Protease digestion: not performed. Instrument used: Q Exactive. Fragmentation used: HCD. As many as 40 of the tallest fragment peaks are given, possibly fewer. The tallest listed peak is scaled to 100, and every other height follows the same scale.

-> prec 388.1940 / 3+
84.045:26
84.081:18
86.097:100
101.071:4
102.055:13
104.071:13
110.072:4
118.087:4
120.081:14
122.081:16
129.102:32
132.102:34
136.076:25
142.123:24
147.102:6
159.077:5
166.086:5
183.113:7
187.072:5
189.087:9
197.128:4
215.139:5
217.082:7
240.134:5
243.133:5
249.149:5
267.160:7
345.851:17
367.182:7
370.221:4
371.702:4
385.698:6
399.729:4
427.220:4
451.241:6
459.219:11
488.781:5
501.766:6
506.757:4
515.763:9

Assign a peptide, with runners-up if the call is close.
SERHFIM[Oxidation]QV
How sure: confident

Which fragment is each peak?
E-H2O immonium: 84.05
L/I immonium: 86.10
Q immonium: 101.07
E immonium: 102.06
H immonium: 110.07
y1: 118.09
F immonium: 120.08
a2: 189.09
b2: 217.08
b6^2: 385.70
b7^2: 459.22

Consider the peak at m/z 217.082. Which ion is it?
Peak m/z 217.082 -> b2: the first 2 residues (SE), charge 1+.